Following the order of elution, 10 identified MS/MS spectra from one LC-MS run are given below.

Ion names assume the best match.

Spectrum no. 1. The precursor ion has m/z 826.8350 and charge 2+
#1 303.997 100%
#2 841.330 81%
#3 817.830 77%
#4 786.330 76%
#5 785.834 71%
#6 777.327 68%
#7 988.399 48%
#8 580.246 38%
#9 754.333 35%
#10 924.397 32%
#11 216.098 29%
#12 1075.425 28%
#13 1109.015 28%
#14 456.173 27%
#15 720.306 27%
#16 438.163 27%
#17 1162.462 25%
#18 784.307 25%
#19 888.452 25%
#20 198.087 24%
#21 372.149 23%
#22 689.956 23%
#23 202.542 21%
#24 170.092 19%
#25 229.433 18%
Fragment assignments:
y6 580.246
y8 +GM(ox) 784.307
y9 +G 841.330
y10 +F 988.399
y11 +S 1075.425
y12 +S 1162.462
b2 +QS 216.098
y8-CH4SO 720.306
y9-CH4SO 777.327
y10-CH4SO 924.397
b2-H2O 198.087
b4-H2O 372.149
precursor-H2O++ 817.830
Assignment: QSSSTSSFGGM(ox)GGGSM(ox)R
Posterior probability: 90%
Runners-up: none close
Mods: oxidation on M11 and oxidation on M16
Protein: Keratin, type I cytoskeletal 19 (KRT19, P08728)
Order not fixed by the main ion series: Q1-S2, S3-T5, G10-M11, G12-R17

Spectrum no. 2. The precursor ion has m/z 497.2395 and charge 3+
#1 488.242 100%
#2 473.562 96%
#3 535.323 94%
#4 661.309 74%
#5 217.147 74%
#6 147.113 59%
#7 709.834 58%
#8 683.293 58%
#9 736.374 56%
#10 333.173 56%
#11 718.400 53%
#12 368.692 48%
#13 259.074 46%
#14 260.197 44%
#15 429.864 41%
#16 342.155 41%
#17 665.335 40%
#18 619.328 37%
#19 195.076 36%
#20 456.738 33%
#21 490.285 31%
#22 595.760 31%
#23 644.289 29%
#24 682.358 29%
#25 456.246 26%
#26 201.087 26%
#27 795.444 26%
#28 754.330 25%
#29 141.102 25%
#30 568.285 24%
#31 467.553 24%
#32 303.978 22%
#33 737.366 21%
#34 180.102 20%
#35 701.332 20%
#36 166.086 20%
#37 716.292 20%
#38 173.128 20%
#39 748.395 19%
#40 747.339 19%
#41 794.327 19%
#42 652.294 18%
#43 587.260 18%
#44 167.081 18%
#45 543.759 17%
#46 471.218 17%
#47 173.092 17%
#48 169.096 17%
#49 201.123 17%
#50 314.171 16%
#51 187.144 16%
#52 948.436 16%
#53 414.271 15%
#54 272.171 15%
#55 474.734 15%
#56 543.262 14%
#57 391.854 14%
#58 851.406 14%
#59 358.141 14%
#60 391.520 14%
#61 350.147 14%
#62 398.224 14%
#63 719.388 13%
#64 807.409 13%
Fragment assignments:
y4 471.218
y6 +PD 683.293
y6++ 342.155
y7 +A 754.330
y13++ 661.309
y14++ +P 709.834
y14+++ 473.562
b2 +AP 169.096
b8 736.374
b8++ 368.692
b9 +A 807.409
y13-H2O++ 652.294
y14-NH3++ 701.332
a2 141.102
internal PDH 350.147
Assignment: APARPAGDAPDHSDL
Posterior probability: 90%
Runners-up: none close
Mods: none
Protein: Selenoprotein M (SELENOM, E1BKK9)
Order not fixed by the main ion series: A3-D8, P10-D11, H12-L15

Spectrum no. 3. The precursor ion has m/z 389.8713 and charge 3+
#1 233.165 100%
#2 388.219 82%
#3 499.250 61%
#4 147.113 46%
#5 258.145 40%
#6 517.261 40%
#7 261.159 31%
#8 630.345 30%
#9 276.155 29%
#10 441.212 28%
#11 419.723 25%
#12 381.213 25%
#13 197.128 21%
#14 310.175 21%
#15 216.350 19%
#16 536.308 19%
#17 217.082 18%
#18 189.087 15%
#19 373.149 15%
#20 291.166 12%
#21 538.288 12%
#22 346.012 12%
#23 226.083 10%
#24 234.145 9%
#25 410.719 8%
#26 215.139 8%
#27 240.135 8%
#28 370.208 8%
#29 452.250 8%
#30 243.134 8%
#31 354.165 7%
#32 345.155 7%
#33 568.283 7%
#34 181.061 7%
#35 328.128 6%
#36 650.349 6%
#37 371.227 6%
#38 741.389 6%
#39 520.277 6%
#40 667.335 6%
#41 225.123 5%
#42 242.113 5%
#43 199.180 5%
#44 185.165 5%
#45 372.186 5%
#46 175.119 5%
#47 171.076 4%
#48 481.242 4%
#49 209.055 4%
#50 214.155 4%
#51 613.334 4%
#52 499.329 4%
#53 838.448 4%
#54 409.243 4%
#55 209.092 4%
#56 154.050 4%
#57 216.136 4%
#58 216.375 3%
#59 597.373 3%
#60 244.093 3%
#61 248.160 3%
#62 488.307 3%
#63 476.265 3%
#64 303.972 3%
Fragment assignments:
y1 +K 147.113
y2 +T 248.160
y5 +DLH 613.334
y6 +Q 741.389
y7 +P 838.448
y7++ 419.723
y8++ +L 476.265
b2 +SE 217.082
y7-H2O++ 410.719
a2 189.087
Assignment: SELPQDLHTK
Posterior probability: 90%
Runners-up: none close
Mods: none
Protein: Serine/threonine-protein phosphatase 2A 56 kDa regulatory subunit (PPP2R5C, A0ABI0NVY9)
Order not fixed by the main ion series: S1-E2, D6-H8

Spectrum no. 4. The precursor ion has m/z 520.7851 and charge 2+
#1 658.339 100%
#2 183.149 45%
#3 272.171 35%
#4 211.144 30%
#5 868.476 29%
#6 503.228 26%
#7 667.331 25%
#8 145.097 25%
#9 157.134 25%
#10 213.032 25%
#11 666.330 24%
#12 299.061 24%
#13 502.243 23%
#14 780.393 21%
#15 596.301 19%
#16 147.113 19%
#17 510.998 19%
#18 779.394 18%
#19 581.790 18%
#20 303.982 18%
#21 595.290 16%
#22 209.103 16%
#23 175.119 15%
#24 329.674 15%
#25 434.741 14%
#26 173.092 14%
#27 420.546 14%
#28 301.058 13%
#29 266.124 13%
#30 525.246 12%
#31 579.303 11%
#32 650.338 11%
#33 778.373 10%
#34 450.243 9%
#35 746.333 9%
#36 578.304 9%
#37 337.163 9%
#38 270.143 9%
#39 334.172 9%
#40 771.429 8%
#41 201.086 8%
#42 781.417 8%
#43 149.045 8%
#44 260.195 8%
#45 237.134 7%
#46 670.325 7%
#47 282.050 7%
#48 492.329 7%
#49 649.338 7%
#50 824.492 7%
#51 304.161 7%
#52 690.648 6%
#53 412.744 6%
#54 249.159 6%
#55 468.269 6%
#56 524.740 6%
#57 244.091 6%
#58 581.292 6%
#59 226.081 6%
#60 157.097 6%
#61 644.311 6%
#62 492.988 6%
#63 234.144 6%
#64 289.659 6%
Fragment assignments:
y1 +K 147.113
y6 658.339
y6++ 329.674
y7 +L 771.429
y8 +P 868.476
y8++ 434.741
b2 +TA 173.092
b3 +P 270.143
a2 145.097
Assignment: TAPLPVEGEK
Posterior probability: 90%
Runners-up: none close
Mods: none
Protein: Iduronate 2-sulfatase (IDS, A0AAA9SE69)
Order not fixed by the main ion series: T1-A2, P5-E9
Likely co-fragmented peptide: HQALQAEIAGHEPR (3+, m/z 519.60): y1 175.119, b2 266.124, y2 272.171, b3 337.163, b4 450.243, b5 578.304, y5 595.290, b6 649.338, y6 666.330

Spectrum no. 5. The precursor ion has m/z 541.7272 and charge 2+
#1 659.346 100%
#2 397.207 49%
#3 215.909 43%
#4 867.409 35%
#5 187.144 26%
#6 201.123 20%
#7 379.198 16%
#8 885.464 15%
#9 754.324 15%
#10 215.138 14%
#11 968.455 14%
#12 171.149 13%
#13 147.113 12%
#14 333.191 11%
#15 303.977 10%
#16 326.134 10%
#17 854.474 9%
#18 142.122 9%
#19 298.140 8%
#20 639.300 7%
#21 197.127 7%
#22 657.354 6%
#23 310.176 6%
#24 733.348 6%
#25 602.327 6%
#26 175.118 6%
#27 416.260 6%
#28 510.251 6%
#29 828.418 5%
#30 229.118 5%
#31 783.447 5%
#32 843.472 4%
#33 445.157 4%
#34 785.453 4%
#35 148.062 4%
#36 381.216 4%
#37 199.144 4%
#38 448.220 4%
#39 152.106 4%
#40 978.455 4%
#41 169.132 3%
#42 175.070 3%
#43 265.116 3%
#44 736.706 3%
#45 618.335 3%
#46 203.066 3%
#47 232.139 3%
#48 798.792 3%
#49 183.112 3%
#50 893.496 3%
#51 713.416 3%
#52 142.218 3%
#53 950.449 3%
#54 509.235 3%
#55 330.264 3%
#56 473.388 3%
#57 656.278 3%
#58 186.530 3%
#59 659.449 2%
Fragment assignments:
y1 +K 147.113
y2 +W 333.191
y3 +D 448.220
y5 +GL 618.335
y6 +D 733.348
b2 +DS 203.066
a2 175.070
Assignment: DSM(ox)DGLDWK
Posterior probability: 90%
Runners-up: none close
Mods: oxidation on M3
Order not fixed by the main ion series: D1-S2, G5-L6

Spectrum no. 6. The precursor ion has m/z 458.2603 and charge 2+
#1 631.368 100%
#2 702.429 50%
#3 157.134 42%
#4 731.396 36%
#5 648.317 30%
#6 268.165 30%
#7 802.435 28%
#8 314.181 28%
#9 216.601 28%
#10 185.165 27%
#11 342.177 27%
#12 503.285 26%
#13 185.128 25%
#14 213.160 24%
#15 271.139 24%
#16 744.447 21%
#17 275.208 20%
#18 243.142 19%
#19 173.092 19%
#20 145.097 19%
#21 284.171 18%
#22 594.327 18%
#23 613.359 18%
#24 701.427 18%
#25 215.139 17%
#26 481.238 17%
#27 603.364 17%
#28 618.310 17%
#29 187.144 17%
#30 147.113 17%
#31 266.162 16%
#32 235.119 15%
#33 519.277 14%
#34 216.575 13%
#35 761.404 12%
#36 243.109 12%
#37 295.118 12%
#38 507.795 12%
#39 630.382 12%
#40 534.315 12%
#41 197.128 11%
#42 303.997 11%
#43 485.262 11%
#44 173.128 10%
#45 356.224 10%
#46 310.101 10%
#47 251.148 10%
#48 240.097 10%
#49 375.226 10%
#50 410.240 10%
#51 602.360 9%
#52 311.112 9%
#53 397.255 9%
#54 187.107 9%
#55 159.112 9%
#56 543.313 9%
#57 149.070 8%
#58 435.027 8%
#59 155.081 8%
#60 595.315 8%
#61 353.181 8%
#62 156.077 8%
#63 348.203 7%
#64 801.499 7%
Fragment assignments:
y1 +K 147.113
y3 +ID 375.226
y4 +Q 503.285
y5 +D 618.310
y6 +I 731.396
y7 +A 802.435
b2 +LA 185.128
y4-H2O++ 243.142
a2 157.134
Assignment: LAIDQIDK
Posterior probability: 95%
Runners-up: none close
Mods: none
Protein: Glycogen phosphorylase, liver form (PYGL, Q0VCM4)
Order not fixed by the main ion series: I6-D7

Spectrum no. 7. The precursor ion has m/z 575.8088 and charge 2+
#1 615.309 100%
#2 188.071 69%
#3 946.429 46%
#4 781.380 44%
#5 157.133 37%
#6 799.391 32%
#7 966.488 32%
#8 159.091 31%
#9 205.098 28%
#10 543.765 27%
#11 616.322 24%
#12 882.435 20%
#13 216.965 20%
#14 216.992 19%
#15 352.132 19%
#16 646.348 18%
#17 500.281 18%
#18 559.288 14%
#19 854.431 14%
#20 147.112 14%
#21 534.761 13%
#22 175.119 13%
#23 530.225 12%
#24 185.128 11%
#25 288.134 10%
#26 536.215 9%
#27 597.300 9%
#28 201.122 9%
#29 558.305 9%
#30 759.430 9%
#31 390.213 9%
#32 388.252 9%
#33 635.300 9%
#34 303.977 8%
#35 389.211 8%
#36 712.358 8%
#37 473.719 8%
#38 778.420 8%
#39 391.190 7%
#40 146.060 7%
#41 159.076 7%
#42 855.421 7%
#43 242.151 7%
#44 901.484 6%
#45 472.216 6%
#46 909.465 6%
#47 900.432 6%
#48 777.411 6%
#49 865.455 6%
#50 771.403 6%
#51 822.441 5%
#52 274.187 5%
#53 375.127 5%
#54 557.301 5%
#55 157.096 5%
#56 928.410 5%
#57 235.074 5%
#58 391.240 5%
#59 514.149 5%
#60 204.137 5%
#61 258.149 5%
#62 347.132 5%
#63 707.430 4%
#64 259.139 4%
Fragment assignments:
y1 +K 147.112
y3 +LQ 388.252
y7 822.441
y8 +S 909.465
y9 +G 966.488
b2 +AL 185.128
b3 +G 242.151
y2-NH3 258.149
a2 157.133
Assignment: ALGSDTAFLQK
Posterior probability: 90%
Runners-up: none close
Mods: none
Protein: Sulfhydryl oxidase (QSOX2, E1BBS6)
Order not fixed by the main ion series: A1-L2, D5-F8, L9-Q10
Likely co-fragmented peptide: TRLEDPSM(ox)W (2+, m/z 575.76): y1 205.098, y2 352.132, b4 500.281, y4 536.215, b5 615.309, b6 712.358, b7 799.391, b8 946.429

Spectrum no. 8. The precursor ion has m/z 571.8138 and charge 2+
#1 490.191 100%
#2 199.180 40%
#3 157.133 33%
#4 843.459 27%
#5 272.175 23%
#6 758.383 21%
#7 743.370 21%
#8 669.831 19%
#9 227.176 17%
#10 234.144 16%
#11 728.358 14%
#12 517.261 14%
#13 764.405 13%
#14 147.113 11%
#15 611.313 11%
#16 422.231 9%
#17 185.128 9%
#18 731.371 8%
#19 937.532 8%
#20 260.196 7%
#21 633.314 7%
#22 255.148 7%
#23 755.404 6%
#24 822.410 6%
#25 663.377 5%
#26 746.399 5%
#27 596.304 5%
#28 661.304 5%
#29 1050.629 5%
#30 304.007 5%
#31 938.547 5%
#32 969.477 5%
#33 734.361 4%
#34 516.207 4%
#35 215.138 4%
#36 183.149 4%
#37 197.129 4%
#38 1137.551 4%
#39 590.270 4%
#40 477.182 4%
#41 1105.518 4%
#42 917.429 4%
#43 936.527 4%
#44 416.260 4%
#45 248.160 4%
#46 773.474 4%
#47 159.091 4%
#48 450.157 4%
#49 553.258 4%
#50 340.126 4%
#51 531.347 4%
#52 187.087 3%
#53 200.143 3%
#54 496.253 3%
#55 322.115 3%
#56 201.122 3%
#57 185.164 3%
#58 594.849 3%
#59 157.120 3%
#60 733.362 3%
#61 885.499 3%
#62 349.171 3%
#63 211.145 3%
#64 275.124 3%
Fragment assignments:
y1 +K 147.113
y2 +T 248.160
y6 633.314
y7 +L 746.399
y8 +P 843.459
y8++ 422.231
y9-H2O 938.547
a2 272.175
imm. W 159.091
Assignment: WIPLVNGDTK
Posterior probability: 99%
Runners-up: none close
Mods: none
Protein: Mitochondrial Rho GTPase 2 (RHOT2, Q5E9M9)
Order not fixed by the main ion series: W1-I2, V5-D8

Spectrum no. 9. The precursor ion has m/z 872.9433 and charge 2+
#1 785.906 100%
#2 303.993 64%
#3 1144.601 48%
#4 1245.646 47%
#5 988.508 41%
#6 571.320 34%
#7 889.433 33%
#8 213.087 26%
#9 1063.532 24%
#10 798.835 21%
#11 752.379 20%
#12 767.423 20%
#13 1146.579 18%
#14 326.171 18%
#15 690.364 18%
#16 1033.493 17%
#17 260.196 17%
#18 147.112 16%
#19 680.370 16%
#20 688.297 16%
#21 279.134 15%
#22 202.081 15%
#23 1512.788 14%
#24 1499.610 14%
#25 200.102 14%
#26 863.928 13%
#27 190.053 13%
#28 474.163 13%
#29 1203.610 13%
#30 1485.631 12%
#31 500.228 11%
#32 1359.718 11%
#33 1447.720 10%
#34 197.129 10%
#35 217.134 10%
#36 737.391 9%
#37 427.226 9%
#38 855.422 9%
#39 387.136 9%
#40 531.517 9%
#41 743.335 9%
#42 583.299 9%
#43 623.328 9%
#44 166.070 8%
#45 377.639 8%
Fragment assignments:
y1 +K 147.112
y2 +L 260.196
y6 752.379
y7 +H 889.433
y8 +V 988.508
y10 +GV 1144.601
y11 +T 1245.646
y11++ 623.328
y13++ +DL 737.391
y14++ +P 785.906
b5 500.228
b14++ 743.335
precursor-H2O++ 863.928
internal PD 213.087
internal PDL 326.171
Assignment: SSPDLTGVVHAYEELK
Posterior probability: 99%
Runners-up: none close
Mods: none
Protein: Target of myb1 like 2 membrane trafficking protein (TOM1L2, A0A3Q1N3D0)
Order not fixed by the main ion series: D4-L5, G7-V8, A11-E14

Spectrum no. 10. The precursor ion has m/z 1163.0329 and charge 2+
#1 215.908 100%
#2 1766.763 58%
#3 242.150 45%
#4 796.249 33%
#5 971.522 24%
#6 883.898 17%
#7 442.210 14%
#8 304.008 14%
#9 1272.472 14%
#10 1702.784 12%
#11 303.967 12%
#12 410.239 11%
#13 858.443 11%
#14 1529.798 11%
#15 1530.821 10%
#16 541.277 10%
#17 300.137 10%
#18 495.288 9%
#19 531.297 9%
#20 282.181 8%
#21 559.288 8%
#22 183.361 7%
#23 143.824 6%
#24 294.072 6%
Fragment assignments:
y2 +C(cam)D 294.072
y6 796.249
y10 1272.472
y15 1766.763
y15++ 883.898
b2 +LQ 242.150
b5 +MSV 559.288
b14 1529.798
b4-H2O 442.210
b5-H2O 541.277
a5 531.297
internal PGILN 495.288
Assignment: LQMSVPGILNPHEIPEEM(ox)C(cam)D
Posterior probability: 90%
Runners-up: none close
Mods: oxidation on M18 and carbamidomethylation on C19
Protein: Exportin-1 (XPO1, E1BE98)
Order not fixed by the main ion series: L1-Q2, M3-V5, P6-N10, P11-I14, P15-M18, C19-D20

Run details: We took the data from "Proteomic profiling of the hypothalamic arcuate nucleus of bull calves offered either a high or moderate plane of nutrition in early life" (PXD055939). Organism: Bos taurus. The study asks how a high versus moderate plane of nutrition from 2 to 12 weeks of age affects the proteome of the hypothalamic arcuate nucleus in dairy bull calves, in the context of earlier reproductive development. Arcuate nucleus tissue was collected at 12 weeks of age from calves in both diet groups and analysed by label-free proteomics, alongside miRNA and mRNA sequencing. Tissue homogenised with beads, protein extracted and digested with the PreOmics iST kit; peptides in 3% acetonitrile/0.1% formic acid analysed by label-free nanoLC-MS/MS on an M-Class UPLC coupled to a Q Exactive HF-X; MaxQuant/Andromeda search. Experimental condition: material: hypothalamic arcuate nucleus. The enzyme used for digestion was trypsin. Fragmentation = HCD.